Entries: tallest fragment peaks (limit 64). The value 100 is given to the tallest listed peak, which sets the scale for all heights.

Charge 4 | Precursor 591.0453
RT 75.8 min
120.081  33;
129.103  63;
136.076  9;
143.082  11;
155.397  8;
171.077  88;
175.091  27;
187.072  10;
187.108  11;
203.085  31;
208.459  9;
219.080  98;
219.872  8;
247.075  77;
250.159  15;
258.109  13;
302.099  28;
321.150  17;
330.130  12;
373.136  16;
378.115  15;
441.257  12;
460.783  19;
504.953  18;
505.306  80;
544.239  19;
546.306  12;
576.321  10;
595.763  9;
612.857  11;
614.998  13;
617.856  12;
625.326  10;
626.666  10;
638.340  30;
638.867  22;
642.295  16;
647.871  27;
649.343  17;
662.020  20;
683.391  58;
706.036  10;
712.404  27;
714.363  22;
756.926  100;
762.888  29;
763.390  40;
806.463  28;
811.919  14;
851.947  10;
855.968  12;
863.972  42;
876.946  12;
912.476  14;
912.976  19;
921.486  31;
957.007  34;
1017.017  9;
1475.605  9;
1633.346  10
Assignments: 250.159 -> y4(2+), 441.257 -> y7(2+) +PRE, 505.306 -> y8(2+) +K, 647.871 -> y11(2+) +AVD, 683.391 -> y12(2+) +A, 756.926 -> y13(2+) +F, 504.953 -> y13(3+), 806.463 -> y14(2+) +V, 863.972 -> y15(2+) +D, 576.321 -> y15(3+), 921.486 -> y16(2+) +D, 957.007 -> y17(2+) +A, 638.340 -> y17(3+), 662.020 -> y18(3+) +A, 247.075 -> b2 +DM, 378.115 -> b3 +M, 638.867 -> y11-H2O(2+), 912.476 -> y16-H2O(2+), 912.976 -> y16-NH3(2+), 219.080 -> a2, 143.082 -> int AA, 175.091 -> int MA-CO, 187.072 -> int AD, 203.085 -> int MA, 258.109 -> int AAD, 302.099 -> int ADD, 330.130 -> int DDV, 373.136 -> int AADD, 120.081 -> F immonium
Candidates:
  DMMAADDVFAAVDKPREPRRA (90%)
Modified residues: none; Chemical formula: C99H161N31O32S2; Matched intensity: 62%; Cleavages seen: 12 of 20; Protein match: BRCA2-interacting transcriptional repressor EMSY (LOC113493186, A0A7E5VEX5); Order taken from the database: D1-M2, A11-D13, P15-E17, P18-A21

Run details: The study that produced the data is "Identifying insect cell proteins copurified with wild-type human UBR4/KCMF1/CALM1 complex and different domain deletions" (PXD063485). Sampled organism(s): Trichoplusia ni. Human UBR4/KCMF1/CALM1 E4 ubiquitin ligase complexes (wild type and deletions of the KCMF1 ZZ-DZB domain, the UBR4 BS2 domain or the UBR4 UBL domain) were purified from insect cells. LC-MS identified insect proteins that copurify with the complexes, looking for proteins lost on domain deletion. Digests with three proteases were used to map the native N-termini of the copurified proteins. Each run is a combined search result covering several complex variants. The sample: strain: High Five cells; material: purified recombinant human UBR4/KCMF1/CALM1 complex with copurified insect proteins; extract: HisTrap affinity and size-exclusion purification. Enzyme: Asp-N. Which instrument and fragmentation? Orbitrap Exploris 480 and HCD.